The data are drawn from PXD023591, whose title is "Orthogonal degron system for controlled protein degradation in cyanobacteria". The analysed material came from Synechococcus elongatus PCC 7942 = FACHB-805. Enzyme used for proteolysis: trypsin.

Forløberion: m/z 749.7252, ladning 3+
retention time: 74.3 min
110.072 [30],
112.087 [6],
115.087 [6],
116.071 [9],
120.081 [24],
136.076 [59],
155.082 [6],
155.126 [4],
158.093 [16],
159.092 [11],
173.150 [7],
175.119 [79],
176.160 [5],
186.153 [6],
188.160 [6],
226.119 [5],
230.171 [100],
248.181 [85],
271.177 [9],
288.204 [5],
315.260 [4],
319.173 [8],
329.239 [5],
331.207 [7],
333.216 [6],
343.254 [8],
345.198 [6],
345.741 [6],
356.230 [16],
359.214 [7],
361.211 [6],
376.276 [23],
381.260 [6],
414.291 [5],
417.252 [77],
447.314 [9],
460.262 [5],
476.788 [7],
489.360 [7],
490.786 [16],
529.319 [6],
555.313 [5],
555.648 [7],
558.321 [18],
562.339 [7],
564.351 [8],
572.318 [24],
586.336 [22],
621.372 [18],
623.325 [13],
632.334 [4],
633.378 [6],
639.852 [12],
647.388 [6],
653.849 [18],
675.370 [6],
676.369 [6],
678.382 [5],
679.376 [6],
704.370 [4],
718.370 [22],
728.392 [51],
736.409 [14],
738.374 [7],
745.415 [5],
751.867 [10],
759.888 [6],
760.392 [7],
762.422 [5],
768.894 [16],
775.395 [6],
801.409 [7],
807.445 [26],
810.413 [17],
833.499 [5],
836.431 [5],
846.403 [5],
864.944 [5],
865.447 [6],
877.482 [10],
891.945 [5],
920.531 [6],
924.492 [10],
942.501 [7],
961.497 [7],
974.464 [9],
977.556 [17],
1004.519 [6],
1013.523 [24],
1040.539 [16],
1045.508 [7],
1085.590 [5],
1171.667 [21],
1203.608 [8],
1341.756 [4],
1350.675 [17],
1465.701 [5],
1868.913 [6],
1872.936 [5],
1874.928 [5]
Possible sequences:
1. (tmt)-MK(tmt)DFYYETM(ox)YILR - 99%
PTMs: a TMT 6/10/11-plex tag on the N-terminus, a TMT 6/10/11-plex tag on K2 and oxidation on M9; Chemical formula: C99[13C]8H161N19[15N]2O27S2; Calculated mass: 2246.1521 Da; Precursor mass error: +0.7 ppm; Share of listed intensity explained: 46%; Bonds covered: 10 of 12; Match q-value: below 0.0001; Protein match: Small ribosomal subunit protein bS6 (rpsF, Q31SC5); Organism: Synechococcus elongatus; Neutral mass: 2246.154 Da
Peak labels: 112.087 is Imm-R-NH3; 120.081 is Imm-F; 136.076 is Imm-Y; 158.093 is y1-NH3+; 175.119 is y1+; 230.171 is intact tag; 271.177 is y2-NH3+; 288.204 is y2+; 333.216 is a1+; 361.211 is b1+; 417.252 is b3++; 490.786 is b4++; 564.351 is y4+; 572.318 is b5++; 647.388 is y5-CH4SO+; 653.849 is b6++; 718.370 is b7++; 728.392 is precursor-CH4SO+++; 759.888 is b8-H2O++; 760.392 is b8-H2O++ isotope; 768.894 is b8++; 833.499 is b3+; 877.482 is y7-CH4SO+; 1040.539 is y8-CH4SO+; 1203.608 is y9-CH4SO+; 1350.675 is y10-CH4SO+; 1465.701 is y11-CH4SO+